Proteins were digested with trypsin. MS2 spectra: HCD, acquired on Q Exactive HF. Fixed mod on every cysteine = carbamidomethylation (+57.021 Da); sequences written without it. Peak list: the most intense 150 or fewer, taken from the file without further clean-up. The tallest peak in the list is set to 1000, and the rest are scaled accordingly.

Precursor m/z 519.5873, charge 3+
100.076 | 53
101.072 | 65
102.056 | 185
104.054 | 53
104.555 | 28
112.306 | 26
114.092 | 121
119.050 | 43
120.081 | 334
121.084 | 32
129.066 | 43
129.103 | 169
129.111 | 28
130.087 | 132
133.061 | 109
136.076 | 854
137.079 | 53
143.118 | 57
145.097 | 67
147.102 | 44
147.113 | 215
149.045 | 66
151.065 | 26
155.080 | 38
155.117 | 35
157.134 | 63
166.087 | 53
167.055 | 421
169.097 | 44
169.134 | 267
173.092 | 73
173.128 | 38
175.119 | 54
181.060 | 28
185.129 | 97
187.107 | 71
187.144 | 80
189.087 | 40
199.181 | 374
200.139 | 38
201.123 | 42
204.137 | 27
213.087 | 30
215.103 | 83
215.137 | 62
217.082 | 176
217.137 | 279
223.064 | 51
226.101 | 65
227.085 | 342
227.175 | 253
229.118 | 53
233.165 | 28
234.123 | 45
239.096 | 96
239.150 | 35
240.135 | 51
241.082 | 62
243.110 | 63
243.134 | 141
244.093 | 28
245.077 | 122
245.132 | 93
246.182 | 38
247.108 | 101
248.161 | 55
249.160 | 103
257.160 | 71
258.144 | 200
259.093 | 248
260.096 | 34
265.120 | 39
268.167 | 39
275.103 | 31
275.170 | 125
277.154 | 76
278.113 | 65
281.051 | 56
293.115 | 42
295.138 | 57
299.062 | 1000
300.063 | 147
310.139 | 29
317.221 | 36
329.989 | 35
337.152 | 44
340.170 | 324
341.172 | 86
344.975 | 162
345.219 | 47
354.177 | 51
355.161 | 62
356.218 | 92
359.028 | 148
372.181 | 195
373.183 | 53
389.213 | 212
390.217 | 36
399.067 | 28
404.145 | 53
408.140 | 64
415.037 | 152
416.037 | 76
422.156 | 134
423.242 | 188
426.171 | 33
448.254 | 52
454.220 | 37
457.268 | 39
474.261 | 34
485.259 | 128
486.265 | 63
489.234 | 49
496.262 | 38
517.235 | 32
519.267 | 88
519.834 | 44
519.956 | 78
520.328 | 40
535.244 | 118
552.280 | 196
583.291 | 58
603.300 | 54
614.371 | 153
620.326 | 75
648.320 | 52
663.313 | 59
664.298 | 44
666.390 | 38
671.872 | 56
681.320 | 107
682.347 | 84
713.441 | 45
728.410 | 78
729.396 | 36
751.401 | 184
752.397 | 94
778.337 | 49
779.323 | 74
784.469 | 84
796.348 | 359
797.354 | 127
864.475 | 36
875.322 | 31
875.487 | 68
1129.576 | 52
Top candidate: LLEEYIDEYNQK (confident)
Modified residues: none; Elemental formula: C70H105N15O25; Explained intensity: 32%; Bond coverage: 10 of 11; Measured neutral mass: 1555.740 Da
Matched peaks: 147.113 y1, 275.170 y2, 389.213 y3, 552.280 y4, 681.320 y5, 796.348 y6, 227.175 b2, 356.218 b3, 485.259 b4, 648.320 b5, 129.103 y1-18, 130.087 y1-17, 257.160 y2-18, 258.144 y2-17, 535.244 y4-17, 663.313 y5-18, 664.298 y5-17, 778.337 y6-18, 779.323 y6-17, 199.181 a2, 457.268 a4, 620.326 a5, 404.145 int. EEY-18, 408.140 int. DEY, 422.156 int. EEY, 101.072 Q immonium, 102.056 E immonium, 136.076 Y immonium, 137.079 Y immonium isotope, 390.217 y3 isotope, 486.265 b4 isotope, 797.354 y6 isotope